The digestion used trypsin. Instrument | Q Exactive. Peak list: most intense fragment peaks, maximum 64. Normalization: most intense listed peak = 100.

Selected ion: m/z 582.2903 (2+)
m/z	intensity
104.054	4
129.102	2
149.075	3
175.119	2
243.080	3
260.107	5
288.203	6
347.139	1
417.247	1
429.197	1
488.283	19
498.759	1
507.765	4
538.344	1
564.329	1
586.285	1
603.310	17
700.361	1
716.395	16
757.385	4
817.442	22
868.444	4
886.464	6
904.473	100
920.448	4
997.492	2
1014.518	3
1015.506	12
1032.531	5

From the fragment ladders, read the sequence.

With a charge of 2+, the precursor at m/z 582.2903 amounts to 1162.566 Da as a neutral molecule.

y ions: C-terminus first, starting mass water plus a proton (19.018):
y1 175.119: +156.101 = R
y2 288.203: +113.084 = L/I
y3 417.247: +129.044 = E
y4 488.283: +71.036 = A
y5 603.310: +115.027 = D
y6 716.395: +113.085 = L/I
y7 817.442: +101.047 = T
y8 904.473: +87.031 = S
y9 1032.531: +128.058 = Q
Mass difference, last y ion to MH+: 131.04 = M

From the N-terminus, the b series, with one proton (1.007) as its origin:
b2 260.107: +259.100 = a gap that may be C + R, or M + Q (this step gives no order)
b3 347.139: +87.032 = S

The matching peptide is MQSTLDAEIR; 1162.565 Da is its calculated mass. Caveat: nothing in these steps tells L from I.

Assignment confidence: firm, 99%
Peak assignments: 104.054 imm(M), 175.119 y1, 243.080 b2-NH3, 260.107 b2, 288.203 y2, 347.139 b3, 417.247 y3, 429.197 internal LDAE, 488.283 y4, 507.765 y9-H2O^2, 586.285 y5-NH3, 603.310 y5, 716.395 y6, 817.442 y7, 886.464 y8-H2O, 904.473 y8, 1014.518 y9-H2O, 1015.506 y9-NH3, 1032.531 y9